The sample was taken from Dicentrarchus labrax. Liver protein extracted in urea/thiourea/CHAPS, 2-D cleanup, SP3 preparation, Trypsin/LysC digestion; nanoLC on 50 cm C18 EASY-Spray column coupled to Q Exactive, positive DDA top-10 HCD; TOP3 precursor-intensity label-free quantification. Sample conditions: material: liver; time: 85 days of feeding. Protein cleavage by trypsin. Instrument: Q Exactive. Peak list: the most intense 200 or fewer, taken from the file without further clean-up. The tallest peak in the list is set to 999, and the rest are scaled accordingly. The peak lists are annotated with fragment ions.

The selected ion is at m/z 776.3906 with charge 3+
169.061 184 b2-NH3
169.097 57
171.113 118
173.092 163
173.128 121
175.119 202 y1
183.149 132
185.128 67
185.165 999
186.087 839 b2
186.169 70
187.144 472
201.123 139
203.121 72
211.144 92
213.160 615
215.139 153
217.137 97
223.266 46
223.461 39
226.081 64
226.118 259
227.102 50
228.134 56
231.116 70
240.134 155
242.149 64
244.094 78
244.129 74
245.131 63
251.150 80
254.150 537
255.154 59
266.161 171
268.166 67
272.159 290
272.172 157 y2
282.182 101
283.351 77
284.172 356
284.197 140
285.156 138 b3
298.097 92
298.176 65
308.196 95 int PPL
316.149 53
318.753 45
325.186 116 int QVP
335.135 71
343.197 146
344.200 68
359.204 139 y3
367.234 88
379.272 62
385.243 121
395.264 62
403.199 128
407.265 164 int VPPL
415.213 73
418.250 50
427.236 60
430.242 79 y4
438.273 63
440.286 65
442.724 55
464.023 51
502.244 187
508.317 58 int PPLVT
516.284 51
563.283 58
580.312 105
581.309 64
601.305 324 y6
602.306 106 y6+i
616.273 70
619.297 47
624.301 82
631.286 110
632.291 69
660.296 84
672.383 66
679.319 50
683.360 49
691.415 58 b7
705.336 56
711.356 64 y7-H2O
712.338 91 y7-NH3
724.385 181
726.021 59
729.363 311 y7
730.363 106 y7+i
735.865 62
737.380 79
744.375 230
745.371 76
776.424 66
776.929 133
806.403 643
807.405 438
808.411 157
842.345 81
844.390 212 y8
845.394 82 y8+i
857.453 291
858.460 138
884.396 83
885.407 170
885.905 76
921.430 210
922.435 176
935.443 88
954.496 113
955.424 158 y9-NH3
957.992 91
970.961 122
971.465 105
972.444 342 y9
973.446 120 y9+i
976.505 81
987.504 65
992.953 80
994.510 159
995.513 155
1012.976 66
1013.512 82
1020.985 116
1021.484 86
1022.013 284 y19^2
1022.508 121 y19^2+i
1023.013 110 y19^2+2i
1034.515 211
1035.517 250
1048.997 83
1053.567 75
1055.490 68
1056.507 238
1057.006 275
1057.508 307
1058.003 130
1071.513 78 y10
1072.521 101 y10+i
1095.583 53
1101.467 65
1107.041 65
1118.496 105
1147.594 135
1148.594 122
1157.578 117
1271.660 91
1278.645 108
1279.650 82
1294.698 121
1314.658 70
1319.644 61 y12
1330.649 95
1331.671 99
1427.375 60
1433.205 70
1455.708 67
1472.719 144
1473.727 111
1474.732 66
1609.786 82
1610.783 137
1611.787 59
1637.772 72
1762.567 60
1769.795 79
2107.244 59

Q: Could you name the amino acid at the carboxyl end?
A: Arginine, symbol R.

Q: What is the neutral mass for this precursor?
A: Computed: 2326.150 Da. Method: (m/z − 1.00728) × 3.

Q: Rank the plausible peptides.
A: {"GQVPPLVTTDFTVQDQGNASPR": 0.99}

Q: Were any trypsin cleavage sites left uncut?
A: No.

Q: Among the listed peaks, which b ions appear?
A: b2, b3 and b7.

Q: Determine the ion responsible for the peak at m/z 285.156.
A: The ion b3 gives the peak at m/z 285.156; it corresponds to the first 3 residues (GQV), charge 1+.

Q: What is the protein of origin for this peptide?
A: SEC24 homolog D, COPII coat complex component (sec24d, A0A8C4I6M0), residues 321 to 342.